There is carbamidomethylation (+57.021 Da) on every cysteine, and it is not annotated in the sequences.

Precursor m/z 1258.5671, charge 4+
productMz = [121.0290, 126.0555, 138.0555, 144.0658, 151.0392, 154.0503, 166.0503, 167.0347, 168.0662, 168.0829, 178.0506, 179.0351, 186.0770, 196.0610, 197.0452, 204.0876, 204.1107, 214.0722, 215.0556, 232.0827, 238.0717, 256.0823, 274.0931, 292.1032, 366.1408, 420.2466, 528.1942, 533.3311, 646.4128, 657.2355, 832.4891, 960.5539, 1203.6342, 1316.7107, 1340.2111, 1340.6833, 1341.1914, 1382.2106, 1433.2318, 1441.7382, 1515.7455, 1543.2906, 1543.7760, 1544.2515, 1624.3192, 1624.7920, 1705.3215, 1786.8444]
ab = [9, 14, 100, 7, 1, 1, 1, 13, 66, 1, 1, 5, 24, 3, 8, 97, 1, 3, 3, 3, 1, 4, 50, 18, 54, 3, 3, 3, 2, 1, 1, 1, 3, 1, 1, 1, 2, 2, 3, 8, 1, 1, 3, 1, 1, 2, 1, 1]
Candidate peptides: {"MVSHHNLTTGATLINEQWLLTTAK with an N-glycan of about 2352 Da, composition not settled": "90%"}
Observed mass: 5030.239 Da
Ions assigned: 138.0555 = HexNAc fragment | 204.0876 = HexNAc | 168.0662 = HexNAc-2H2O | 366.1408 = HexHexNAc | 274.0931 = NeuAc-H2O | 186.0770 = HexNAc-H2O | 292.1032 = NeuAc | 1441.7382 = Y1++ | 144.0658 = HexNAc fragment | 1203.6342 = y10 | 533.3311 = y5 | 528.1942 = Hex2HexNAc | 420.2466 = y4 | 646.4128 = y6 | 1705.3215 = Y4++ | 832.4891 = y7 | 657.2355 = HexHexNAcNeuAc | 1340.2111 = Y0++ | 1543.2906 = Y2++ | 960.5539 = y8 | 1316.7107 = y11 | 1624.3192 = Y3++

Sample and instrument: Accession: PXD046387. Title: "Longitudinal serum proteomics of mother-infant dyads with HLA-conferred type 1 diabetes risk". Source organism: Homo sapiens. Serum proteomes were profiled longitudinally in mother-infant dyads with HLA-conferred type 1 diabetes susceptibility, where infants were weaned to extensively hydrolyzed or regular infant formula. Maternal samples were taken in pregnancy, at delivery and postpartum, and infant samples from cord blood onward, to study feeding effects, dyad correlations and perinatal and age-related changes. Conditions of this sample: material: serum; clinical group: HLA-conferred type 1 diabetes risk. The digest was prepared with trypsin. MS/MS on Q Exactive HF, fragmentation by HCD.